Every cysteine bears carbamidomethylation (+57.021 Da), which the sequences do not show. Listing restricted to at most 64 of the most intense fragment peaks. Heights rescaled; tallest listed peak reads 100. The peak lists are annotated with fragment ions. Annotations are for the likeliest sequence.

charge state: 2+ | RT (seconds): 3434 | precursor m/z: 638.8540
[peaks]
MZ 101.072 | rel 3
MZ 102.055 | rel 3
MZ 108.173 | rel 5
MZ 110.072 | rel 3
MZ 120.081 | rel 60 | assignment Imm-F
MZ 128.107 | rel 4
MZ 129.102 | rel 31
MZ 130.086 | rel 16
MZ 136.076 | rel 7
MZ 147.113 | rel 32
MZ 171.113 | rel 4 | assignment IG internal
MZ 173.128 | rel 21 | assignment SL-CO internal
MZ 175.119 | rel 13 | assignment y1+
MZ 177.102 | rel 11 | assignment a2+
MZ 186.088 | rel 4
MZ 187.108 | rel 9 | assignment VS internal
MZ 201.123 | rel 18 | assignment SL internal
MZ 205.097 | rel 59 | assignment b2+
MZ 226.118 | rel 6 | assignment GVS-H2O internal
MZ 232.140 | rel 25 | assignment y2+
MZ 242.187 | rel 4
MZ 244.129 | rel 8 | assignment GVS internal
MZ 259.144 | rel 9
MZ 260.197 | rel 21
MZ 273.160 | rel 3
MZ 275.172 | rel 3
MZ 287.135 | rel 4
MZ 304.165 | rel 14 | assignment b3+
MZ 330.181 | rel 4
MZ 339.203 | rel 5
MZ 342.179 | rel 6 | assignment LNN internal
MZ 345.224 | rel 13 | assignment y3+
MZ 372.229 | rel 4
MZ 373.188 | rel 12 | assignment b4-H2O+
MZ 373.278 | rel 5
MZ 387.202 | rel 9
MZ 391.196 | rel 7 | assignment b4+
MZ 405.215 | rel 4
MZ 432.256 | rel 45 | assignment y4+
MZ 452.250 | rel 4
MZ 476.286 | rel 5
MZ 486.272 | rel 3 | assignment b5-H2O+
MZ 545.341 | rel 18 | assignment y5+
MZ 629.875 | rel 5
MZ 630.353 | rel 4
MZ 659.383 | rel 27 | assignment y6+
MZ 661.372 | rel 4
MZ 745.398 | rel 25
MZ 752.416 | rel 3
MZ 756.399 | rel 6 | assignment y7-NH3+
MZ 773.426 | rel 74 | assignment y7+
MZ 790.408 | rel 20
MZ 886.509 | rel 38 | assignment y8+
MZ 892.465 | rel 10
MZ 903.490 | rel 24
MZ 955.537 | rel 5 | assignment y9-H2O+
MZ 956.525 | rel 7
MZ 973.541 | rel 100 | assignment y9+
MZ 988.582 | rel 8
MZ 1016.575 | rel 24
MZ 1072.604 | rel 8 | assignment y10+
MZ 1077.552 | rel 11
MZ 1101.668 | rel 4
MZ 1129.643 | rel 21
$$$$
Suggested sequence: FGVSLNNLSIGR (near certain)
Monoisotopic mass: 1275.6935 Da | Error: -0.1 ppm | Protein: Acyl-coenzyme A oxidase (ACOX3, A0ABI7Z2U2) | Protein positions: 297-308 | Observed mass: 1275.693 Da | Residues the ladder does not order: F1-G2
Likely also present: RLEVYELLLK, charge 2, m/z 638.39; its peaks: y1+ 147.113, y2+ 260.197, y3+ 373.278, b6+ 790.408, b7+ 903.490, b8+ 1016.575

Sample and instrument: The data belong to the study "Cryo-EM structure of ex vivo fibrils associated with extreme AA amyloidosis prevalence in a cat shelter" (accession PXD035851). The sample material stems from Felis catus. The sample: strain: domestic short hair; material: kidney; health: AA amyloidosis with renal failure; setting: animal shelter. The digest was prepared with trypsin. Acquisition details: instrument Q Exactive, fragmentation HCD.